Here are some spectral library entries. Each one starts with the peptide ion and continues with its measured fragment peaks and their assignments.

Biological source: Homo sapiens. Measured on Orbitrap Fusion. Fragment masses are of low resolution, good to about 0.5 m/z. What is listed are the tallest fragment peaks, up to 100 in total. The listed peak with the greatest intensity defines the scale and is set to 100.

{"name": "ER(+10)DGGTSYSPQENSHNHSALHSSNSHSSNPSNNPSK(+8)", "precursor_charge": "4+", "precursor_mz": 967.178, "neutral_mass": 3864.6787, "moz": [339.21, 411.19, 453.13, 588.71, 733.37, 734.31, 751.36, 752.41, 776.52, 780.28, 783.73, 802.16, 815.08, 821.66, 828.95, 839.38, 844.90, 850.42, 851.42, 854.40, 865.32, 868.07, 869.20, 871.51, 876.30, 877.33, 883.01, 883.91, 885.53, 891.79, 898.42, 920.27, 922.72, 924.32, 925.09, 928.05, 931.00, 934.07, 935.13, 937.18, 937.93, 943.10, 943.87, 945.22, 947.48, 950.09, 952.37, 953.58, 954.65, 955.62, 956.55, 957.80, 958.78, 959.76, 960.41, 963.05, 963.83, 965.09, 972.02, 972.68, 980.15, 988.40, 995.41, 997.60, 1001.18, 1019.22, 1033.17, 1034.14, 1039.48, 1040.37, 1041.40, 1049.16, 1075.50, 1080.98, 1089.18, 1090.10, 1090.97, 1096.27, 1106.52, 1133.16, 1138.99, 1139.92, 1144.25, 1152.71, 1158.34, 1164.86, 1165.93, 1167.19, 1170.92, 1172.18, 1175.05, 1176.71, 1177.45, 1178.35, 1218.97, 1232.25, 1275.36, 1302.47, 1331.75, 1336.62], "abundance": [17, 3, 5, 5, 4, 3, 11, 6, 5, 4, 6, 4, 5, 4, 4, 4, 12, 5, 4, 3, 4, 10, 3, 5, 4, 4, 10, 3, 6, 5, 4, 4, 6, 3, 4, 6, 7, 15, 6, 4, 7, 4, 5, 6, 3, 6, 6, 9, 9, 6, 5, 8, 26, 5, 5, 100, 42, 4, 5, 3, 4, 3, 4, 5, 5, 3, 16, 6, 34, 13, 3, 8, 3, 3, 8, 7, 3, 6, 11, 6, 9, 5, 5, 5, 9, 3, 7, 3, 11, 5, 4, 22, 10, 6, 3, 3, 4, 6, 5, 4], "assignment": ["y3", "b3", "", "", "", "", "y7", "y7 isotope", "", "", "", "", "", "", "", "", "", "", "", "", "", "", "", "", "b8", "", "", "", "", "", "", "", "", "", "", "", "", "", "", "", "", "", "", "", "", "", "y9", "", "", "", "", "", "", "", "", "precursor-H2O++++", "", "", "", "", "", "", "", "", "", "", "b19++", "", "y10", "y10 isotope", "", "", "", "", "", "", "", "", "", "", "", "", "", "", "b21++", "", "", "", "", "", "", "y11 or b33+++", "", "", "", "", "", "", "", ""]}
ID confidence: 0.99

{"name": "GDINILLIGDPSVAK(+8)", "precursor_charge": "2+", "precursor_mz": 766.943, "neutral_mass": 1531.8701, "moz": [137.12, 155.11, 167.07, 171.03, 173.04, 183.08, 185.12, 189.07, 199.14, 200.10, 201.15, 226.18, 227.13, 228.13, 229.07, 240.17, 241.13, 244.08, 266.14, 268.13, 284.17, 286.17, 296.14, 324.24, 325.27, 327.18, 339.13, 340.17, 341.18, 343.12, 347.20, 354.21, 355.17, 371.24, 372.11, 381.15, 382.13, 383.16, 399.22, 400.17, 401.15, 409.22, 410.23, 412.18, 418.30, 426.29, 437.20, 438.20, 450.18, 454.21, 456.17, 467.28, 468.23, 469.17, 470.21, 485.20, 486.18, 491.26, 495.23, 496.26, 497.21, 508.43, 509.31, 510.24, 512.26, 513.27, 514.24, 527.23, 531.26, 567.32, 569.30, 581.31, 582.26, 598.27, 609.28, 624.36, 625.33, 626.32, 627.35, 640.26, 660.34, 680.47, 681.37, 682.34, 694.36, 722.38, 739.37, 789.37, 794.39, 795.43, 902.49, 907.47, 908.40, 1001.50, 1020.54, 1021.56, 1102.53, 1133.59, 1134.56, 1247.63], "abundance": [4, 5, 3, 4, 3, 3, 5, 4, 4, 13, 4, 11, 8, 29, 5, 3, 6, 4, 7, 4, 8, 17, 5, 4, 6, 5, 3, 4, 17, 4, 4, 7, 13, 4, 4, 4, 4, 9, 10, 24, 5, 7, 3, 4, 4, 3, 4, 6, 3, 6, 6, 4, 16, 4, 3, 9, 3, 5, 4, 14, 4, 7, 100, 16, 5, 21, 4, 6, 3, 3, 6, 9, 3, 4, 8, 6, 4, 12, 4, 4, 4, 3, 33, 13, 3, 3, 7, 8, 30, 13, 18, 30, 14, 11, 44, 23, 11, 7, 4, 3], "assignment": ["y1-H2O", "", "", "", "b2", "", "", "", "", "", "", "y2", "", "", "", "", "", "", "", "b3-H2O", "", "b3", "", "", "y3", "", "", "", "y7++", "", "", "", "", "", "", "", "", "b4-NH3", "", "b4", "b4 isotope", "", "", "y4", "", "", "", "", "", "", "", "", "", "", "", "a5", "", "y5-H2O", "b5-H2O", "b5-NH3", "b5-NH3 isotope", "", "y5", "y5 isotope", "", "b5", "b5 isotope", "", "", "", "", "", "", "a6", "b6-NH3", "y6", "", "b6", "b6 isotope", "", "", "", "y7", "y7 isotope", "", "b7-NH3", "b7", "", "y8", "y8 isotope", "", "y9", "y9 isotope", "", "y10", "y10 isotope", "", "", "", ""]}
ID confidence: 0.99

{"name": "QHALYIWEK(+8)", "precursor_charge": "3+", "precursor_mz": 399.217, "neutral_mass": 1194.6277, "moz": [110.23, 119.10, 120.10, 121.15, 129.12, 130.06, 132.05, 136.11, 137.11, 141.00, 145.09, 147.04, 155.09, 157.07, 158.02, 159.04, 167.04, 169.04, 169.99, 171.04, 173.07, 175.07, 176.00, 185.09, 186.07, 187.07, 195.08, 199.07, 201.11, 209.09, 211.38, 213.08, 216.08, 217.05, 220.10, 221.09, 225.09, 227.15, 237.07, 239.11, 248.06, 249.06, 250.12, 251.07, 259.09, 266.10, 267.08, 271.10, 272.12, 277.07, 278.05, 284.14, 288.05, 292.21, 294.17, 299.10, 300.15, 301.22, 302.15, 304.10, 316.08, 317.04, 319.15, 320.11, 321.12, 322.18, 337.12, 338.09, 350.14, 352.11, 401.27, 404.25, 405.19, 406.13, 407.14, 411.21, 425.16, 432.18, 433.17, 434.13, 435.15, 450.18, 451.15, 453.20, 466.23, 470.20, 471.17, 486.19, 487.27, 496.19, 498.29, 513.21, 568.20, 583.35, 584.31, 585.28, 586.26, 596.21, 611.36, 613.33], "abundance": [9, 6, 31, 4, 9, 18, 4, 100, 52, 16, 9, 5, 30, 8, 5, 26, 9, 6, 10, 4, 10, 7, 6, 29, 12, 14, 9, 5, 5, 6, 5, 4, 13, 6, 7, 16, 5, 7, 7, 9, 22, 50, 10, 4, 5, 50, 9, 6, 7, 4, 4, 22, 9, 8, 5, 11, 9, 5, 8, 4, 9, 5, 18, 50, 11, 7, 39, 8, 8, 7, 4, 5, 20, 6, 7, 7, 4, 17, 23, 7, 4, 11, 6, 5, 7, 27, 5, 4, 5, 4, 10, 4, 5, 11, 9, 4, 7, 4, 6, 8], "assignment": ["", "", "", "", "", "", "", "immonium Y", "", "", "", "", "y1", "", "", "immonium W", "", "", "", "", "", "", "", "", "", "", "", "", "", "", "", "", "", "", "", "", "", "", "", "", "b2-H2O", "b2-NH3", "", "", "", "b2", "", "", "", "", "", "y2", "", "y4++", "", "", "", "", "", "", "", "", "b3-H2O", "b3-NH3", "", "", "b3", "", "", "", "", "", "", "", "", "", "", "b4-H2O", "", "", "", "b4", "", "", "", "y3", "y3 isotope", "", "", "", "", "", "", "y4", "", "", "", "", "", "b5"]}
ID confidence: 0.99

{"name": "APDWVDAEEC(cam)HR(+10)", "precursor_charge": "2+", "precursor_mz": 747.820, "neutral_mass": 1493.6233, "moz": [129.03, 130.12, 136.04, 137.09, 141.04, 147.03, 155.04, 159.04, 169.05, 170.99, 175.07, 185.10, 186.15, 187.12, 188.11, 199.10, 200.08, 201.08, 212.15, 213.08, 214.08, 215.12, 216.10, 217.05, 227.13, 228.12, 243.11, 258.05, 259.12, 266.03, 269.15, 274.06, 284.10, 285.04, 286.11, 300.14, 301.10, 302.08, 314.13, 315.05, 322.11, 330.19, 356.16, 357.12, 371.18, 397.24, 399.14, 401.13, 424.09, 426.05, 430.18, 442.21, 443.21, 452.18, 470.14, 471.10, 482.17, 493.26, 498.21, 521.22, 524.14, 528.24, 541.27, 545.35, 590.46, 606.31, 611.24, 613.24, 616.29, 640.35, 698.19, 712.40, 729.37, 730.32, 731.37, 738.60, 740.25, 741.21, 758.29, 794.36, 811.30, 812.34, 908.37, 922.31, 926.25, 927.21, 938.44, 994.44, 1024.35, 1025.38, 1026.35, 1090.40, 1091.44, 1179.49, 1180.53, 1211.40, 1212.45, 1278.48, 1326.43, 1327.43], "abundance": [23, 14, 14, 27, 24, 9, 24, 28, 24, 9, 14, 54, 9, 29, 11, 34, 14, 19, 9, 36, 10, 43, 40, 10, 20, 13, 12, 14, 9, 11, 12, 11, 46, 9, 13, 11, 12, 11, 13, 9, 12, 10, 9, 11, 16, 13, 36, 10, 9, 9, 11, 29, 12, 10, 24, 13, 18, 9, 10, 9, 10, 10, 11, 12, 13, 9, 22, 9, 15, 10, 17, 16, 13, 25, 12, 12, 24, 10, 14, 9, 47, 17, 10, 12, 100, 51, 10, 14, 9, 76, 39, 10, 16, 10, 11, 25, 13, 10, 26, 22], "assignment": ["", "", "", "", "a2", "", "", "immonium W", "b2", "", "", "y1", "", "", "", "", "", "", "", "", "", "", "", "", "", "", "", "", "", "b3-H2O", "", "", "b3", "", "", "", "", "", "", "", "y2", "", "", "", "", "", "", "", "", "", "", "a4", "", "b4-H2O", "b4", "", "y3", "", "", "", "", "", "a5", "", "", "y9++", "y4", "", "", "", "", "y11++", "", "", "", "", "y5", "y5 isotope", "", "", "y6", "y6 isotope", "", "", "y7", "y7 isotope", "", "", "", "y8", "y8 isotope", "", "", "", "", "y9", "y9 isotope", "", "y10", "y10 isotope"]}
ID confidence: 0.99

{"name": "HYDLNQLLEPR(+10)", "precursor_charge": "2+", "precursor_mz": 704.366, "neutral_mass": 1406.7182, "moz": [129.14, 136.01, 137.05, 138.02, 143.05, 155.02, 165.97, 169.08, 171.10, 173.12, 175.08, 183.18, 185.08, 186.15, 187.08, 199.10, 201.11, 204.13, 212.09, 215.10, 221.16, 228.07, 243.06, 249.13, 256.06, 264.16, 273.09, 274.08, 282.14, 283.10, 284.10, 300.22, 301.09, 302.14, 354.13, 356.20, 372.19, 398.12, 399.12, 411.23, 416.14, 435.16, 452.26, 471.21, 480.34, 501.31, 507.26, 524.32, 529.23, 542.99, 581.34, 584.32, 593.27, 637.30, 638.36, 643.23, 644.30, 660.26, 661.38, 673.95, 676.11, 682.44, 686.54, 695.66, 696.34, 707.27, 708.29, 711.38, 723.31, 725.43, 748.39, 754.34, 765.45, 766.41, 771.30, 824.33, 832.55, 879.43, 880.43, 881.66, 884.44, 885.36, 886.35, 937.57, 969.48, 987.43, 992.50, 993.50, 994.48, 997.45, 1090.51, 1091.55, 1107.56, 1108.56, 1109.54, 1126.49, 1127.56, 1270.58, 1271.62, 1272.59], "abundance": [9, 16, 10, 8, 7, 6, 5, 6, 10, 6, 6, 6, 24, 7, 6, 9, 8, 9, 6, 6, 12, 13, 15, 6, 6, 21, 85, 14, 100, 8, 7, 7, 68, 14, 7, 6, 6, 19, 9, 12, 23, 5, 7, 6, 6, 5, 7, 14, 10, 6, 5, 6, 5, 17, 8, 8, 7, 5, 5, 5, 5, 6, 6, 21, 11, 5, 6, 8, 7, 8, 7, 6, 11, 8, 11, 6, 6, 28, 12, 6, 12, 5, 7, 6, 6, 7, 39, 27, 11, 7, 7, 7, 91, 62, 27, 7, 7, 66, 51, 19], "assignment": ["", "immonium Y", "", "", "", "", "", "", "", "", "", "", "y1", "", "", "", "", "", "", "", "", "", "", "", "", "y2-H2O", "a2", "", "y2", "", "", "", "b2", "", "", "", "", "b3-H2O", "", "y3", "b3", "", "", "", "", "", "y4-NH3", "y4", "b4", "", "", "", "", "y5", "y5 isotope", "b5", "", "", "", "", "", "", "", "precursor-H2O++", "", "", "", "", "", "", "y6-NH3", "b6-NH3", "y6", "", "b6", "", "", "y7", "y7 isotope", "", "b7", "b7 isotope", "", "", "a8", "", "y8", "y8 isotope", "", "b8", "y9-NH3", "", "y9", "y9 isotope", "", "b9", "", "y10", "y10 isotope", ""]}
ID confidence: 0.99